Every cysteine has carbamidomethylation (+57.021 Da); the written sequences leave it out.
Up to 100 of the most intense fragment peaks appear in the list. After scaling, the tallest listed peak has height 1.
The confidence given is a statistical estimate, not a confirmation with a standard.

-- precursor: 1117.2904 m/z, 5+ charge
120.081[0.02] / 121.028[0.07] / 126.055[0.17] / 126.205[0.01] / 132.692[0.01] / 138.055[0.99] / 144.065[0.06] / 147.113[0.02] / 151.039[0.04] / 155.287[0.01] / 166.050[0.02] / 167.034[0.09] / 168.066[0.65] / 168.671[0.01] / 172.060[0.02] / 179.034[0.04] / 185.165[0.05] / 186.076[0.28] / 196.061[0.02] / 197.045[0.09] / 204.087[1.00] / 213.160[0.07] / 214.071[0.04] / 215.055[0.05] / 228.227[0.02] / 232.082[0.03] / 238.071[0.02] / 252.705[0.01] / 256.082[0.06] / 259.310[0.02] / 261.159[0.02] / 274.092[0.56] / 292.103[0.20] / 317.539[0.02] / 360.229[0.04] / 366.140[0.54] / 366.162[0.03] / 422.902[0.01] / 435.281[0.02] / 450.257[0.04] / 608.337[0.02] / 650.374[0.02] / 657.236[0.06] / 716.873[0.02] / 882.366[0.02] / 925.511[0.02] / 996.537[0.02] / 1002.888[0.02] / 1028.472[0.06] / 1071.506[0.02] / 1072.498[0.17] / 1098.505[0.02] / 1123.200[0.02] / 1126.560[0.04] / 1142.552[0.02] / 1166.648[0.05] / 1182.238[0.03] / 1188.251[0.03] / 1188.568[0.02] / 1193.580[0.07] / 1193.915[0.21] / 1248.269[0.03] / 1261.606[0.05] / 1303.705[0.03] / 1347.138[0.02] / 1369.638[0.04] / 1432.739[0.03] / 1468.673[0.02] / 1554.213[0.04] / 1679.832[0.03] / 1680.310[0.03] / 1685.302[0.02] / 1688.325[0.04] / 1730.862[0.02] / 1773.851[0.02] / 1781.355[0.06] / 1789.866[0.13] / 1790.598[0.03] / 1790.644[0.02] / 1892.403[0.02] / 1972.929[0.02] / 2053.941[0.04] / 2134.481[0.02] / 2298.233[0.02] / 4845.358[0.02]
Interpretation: VIFITANEANHNSN[Glycan:HexNAc4Hex5NeuAc2]TTTDEHGLAQFSITTTK picked at isotope +2
Confidence in the match: probable, 90%
Modifications: an N-glycan of composition HexNAc4Hex5NeuAc2 on N14; Calculated mass: 5579.4103 Da; Bonds covered: 10 of 30; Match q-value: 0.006; Source protein: Alpha-2-macroglobulin (A2M, Q7SIH1); Residues: 383-413
Labelled peaks: 147.113 is y1; 450.257 is y4; 650.374 is y6; 925.511 is y8; 996.537 is y9; 1166.648 is y11; 1303.705 is y12; 1432.739 is y13; 716.873 is y13²⁺; 213.160 is b2; 360.229 is b3; 1028.472 is b19-NH3²⁺; 185.165 is a2; 138.055 is HexNAc fragment oxonium; 144.065 is HexNAc fragment oxonium; 168.066 is HexNAc-2H2O oxonium; 186.076 is HexNAc-H2O oxonium; 204.087 is HexNAc oxonium; 274.092 is NeuAc-H2O oxonium; 292.103 is NeuAc oxonium; 366.140 is HexHexNAc oxonium; 657.236 is HexHexNAcNeuAc oxonium; 1688.325 is Y0²⁺; 1789.866 is Y1²⁺; 2134.481 is Y5²⁺; 261.159 is internal-IF; 120.081 is Imm-F

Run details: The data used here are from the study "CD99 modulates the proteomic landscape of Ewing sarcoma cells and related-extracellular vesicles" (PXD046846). The material is from Homo sapiens. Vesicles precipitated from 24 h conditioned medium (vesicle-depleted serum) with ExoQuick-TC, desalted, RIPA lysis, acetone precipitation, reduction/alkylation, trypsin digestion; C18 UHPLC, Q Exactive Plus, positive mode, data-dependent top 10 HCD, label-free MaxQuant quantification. Experimental condition: strain: TC-71; material: extracellular vesicles from cell culture medium; health: Ewing sarcoma; medium: IMDM with 10% vesicle-depleted fetal bovine serum; time: 24 h conditioning; extract: RIPA lysate, tryptic digest. The digestion used trypsin.